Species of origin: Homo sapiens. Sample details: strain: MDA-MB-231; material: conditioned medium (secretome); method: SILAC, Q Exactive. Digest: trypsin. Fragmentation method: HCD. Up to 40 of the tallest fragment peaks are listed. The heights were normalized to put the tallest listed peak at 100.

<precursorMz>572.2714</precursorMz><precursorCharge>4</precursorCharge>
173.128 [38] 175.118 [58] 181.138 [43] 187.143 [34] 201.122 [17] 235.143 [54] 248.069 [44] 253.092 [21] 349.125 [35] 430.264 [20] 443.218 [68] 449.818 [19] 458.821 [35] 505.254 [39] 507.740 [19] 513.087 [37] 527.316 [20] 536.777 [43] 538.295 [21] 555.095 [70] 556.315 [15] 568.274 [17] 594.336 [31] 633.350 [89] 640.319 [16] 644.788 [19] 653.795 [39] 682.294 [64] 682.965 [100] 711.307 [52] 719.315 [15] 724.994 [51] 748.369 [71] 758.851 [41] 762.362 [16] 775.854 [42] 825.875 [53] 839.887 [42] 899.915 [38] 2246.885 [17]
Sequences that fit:
  LKSC(cam)FTKDYEEHDKAC(cam)VR 99%
Modifications: carbamidomethylation on C4 and carbamidomethylation on C16 | Calculated mass: 2285.0569 Da | Backbone bonds with an ion: 11 of 17 | Protein's organism: Homo sapiens | Measured neutral mass: 2285.056 Da
Marked peaks:
- 633.35: y5
- 748.37: y6
- 443.22: y7++
- 682.29: y16+++
- 175.12: y1
- 825.88: y13++
- 711.31: y11++
- 724.99: y17+++
- 653.80: y10++
- 505.25: y4
- 507.74: y8++
- 644.79: y10-H2O++